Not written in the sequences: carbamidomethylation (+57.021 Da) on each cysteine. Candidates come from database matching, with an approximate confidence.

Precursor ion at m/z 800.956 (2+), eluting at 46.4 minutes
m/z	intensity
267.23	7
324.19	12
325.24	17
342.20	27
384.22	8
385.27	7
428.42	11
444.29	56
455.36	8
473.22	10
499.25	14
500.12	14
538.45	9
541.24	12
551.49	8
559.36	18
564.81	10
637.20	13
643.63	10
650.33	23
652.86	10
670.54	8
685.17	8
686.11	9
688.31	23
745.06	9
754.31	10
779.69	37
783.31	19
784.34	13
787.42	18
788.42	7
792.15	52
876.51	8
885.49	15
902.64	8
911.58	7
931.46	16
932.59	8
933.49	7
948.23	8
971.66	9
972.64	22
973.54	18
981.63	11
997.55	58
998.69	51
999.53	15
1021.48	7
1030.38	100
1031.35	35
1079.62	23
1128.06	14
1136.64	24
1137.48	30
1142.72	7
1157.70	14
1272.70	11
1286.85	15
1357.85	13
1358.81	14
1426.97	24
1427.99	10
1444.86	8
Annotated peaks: 444.29 (y3) | 559.36 (y4) | 688.31 (y5) | 902.64 (y7) | 499.25 (b6) | 1157.70 (b12) | 1426.97 (b14) | 541.24 (y4-H2O) | 670.54 (y5-H2O) | 1142.72 (y10-NH3) | 885.49 (y7-NH3 or a10) | 792.15 (precursor-H2O++) | 1427.99 (b14 isotope)
Interpretation: IIASGGISTLEDLRR
Reliability: very high
Intensity explained: 23%; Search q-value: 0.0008; Source protein: 1-(5-phosphoribosyl)-5-[(5-phosphoribosylamino)methylideneamino] imidazole-4-carboxamide isomerase (hisA, U1FEH9)

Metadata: The biological source of the sample is Cutibacterium granulosum DSM 20700. The digestion used trypsin. Fragmentation was carried out by CID, with Orbitrap Fusion Lumos as the instrument. Fragment masses are of low resolution, good to about 0.5 m/z.